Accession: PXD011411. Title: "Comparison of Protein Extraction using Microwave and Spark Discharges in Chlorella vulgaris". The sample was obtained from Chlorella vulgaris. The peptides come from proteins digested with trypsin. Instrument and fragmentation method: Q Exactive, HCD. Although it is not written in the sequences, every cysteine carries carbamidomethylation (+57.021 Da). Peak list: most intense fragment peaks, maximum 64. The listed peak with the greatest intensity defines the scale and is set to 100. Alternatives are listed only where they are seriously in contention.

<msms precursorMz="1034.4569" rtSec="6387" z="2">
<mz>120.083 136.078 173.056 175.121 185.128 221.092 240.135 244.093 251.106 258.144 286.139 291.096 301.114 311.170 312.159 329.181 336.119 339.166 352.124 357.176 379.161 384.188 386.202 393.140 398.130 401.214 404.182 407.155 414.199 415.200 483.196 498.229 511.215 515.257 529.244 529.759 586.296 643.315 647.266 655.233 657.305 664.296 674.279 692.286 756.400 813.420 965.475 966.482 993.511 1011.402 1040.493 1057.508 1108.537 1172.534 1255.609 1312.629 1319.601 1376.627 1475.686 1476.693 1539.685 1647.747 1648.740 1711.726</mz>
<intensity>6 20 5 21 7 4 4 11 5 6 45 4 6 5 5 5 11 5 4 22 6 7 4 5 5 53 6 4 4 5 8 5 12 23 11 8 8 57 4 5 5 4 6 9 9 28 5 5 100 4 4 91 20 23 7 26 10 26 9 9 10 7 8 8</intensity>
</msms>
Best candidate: GDLAGDYGFDPM(+15.99)GLGANPER
Match confidence: confident
PTMs: oxidation on M12 | Formula: C88H130N24O32S | Share of listed intensity explained: 88% | Source protein: Chlorophyll a-b binding protein, chloroplastic (D9Q98_003933, A0A9D4TRC3) | Species: Chlorella vulgaris
Peak labels: 120.08 -> imm. F | 136.08 -> imm. Y | 173.06 -> b2 | 175.12 -> y1 | 185.13 -> int LA | 221.09 -> int YG | 244.09 -> int AGD | 258.14 -> a3 | 286.14 -> b3 | 329.18 -> a4 | 336.12 -> int GDY | 339.17 -> b4-H2O | 357.18 -> b4 | 384.19 -> y3-NH3 | 386.20 -> a5 | 393.14 -> int GDYG | 401.21 -> y3 | 407.16 -> int AGDY | 414.20 -> b5 | 415.20 -> int PM(+15.99)GL | 498.23 -> y4-NH3 | 511.22 -> b6-H2O | 515.26 -> y4 | 586.30 -> y5 | 643.32 -> y6 | 664.30 -> a7 | 674.28 -> b7-H2O | 692.29 -> b7 | 756.40 -> y7 | 813.42 -> y8 | 993.51 -> y10-CH4SO | 1011.40 -> b10 | 1057.51 -> y10 | 1108.54 -> y11-CH4SO | 1172.53 -> y11 | 1255.61 -> y12-CH4SO | 1312.63 -> y13-CH4SO | 1319.60 -> y12 | 1376.63 -> y13 | 1475.69 -> y14-CH4SO | 1476.69 -> y14-CH4SO+i | 1539.69 -> y14 | 1647.75 -> y16-CH4SO | 1648.74 -> y16-CH4SO+i | 1711.73 -> y16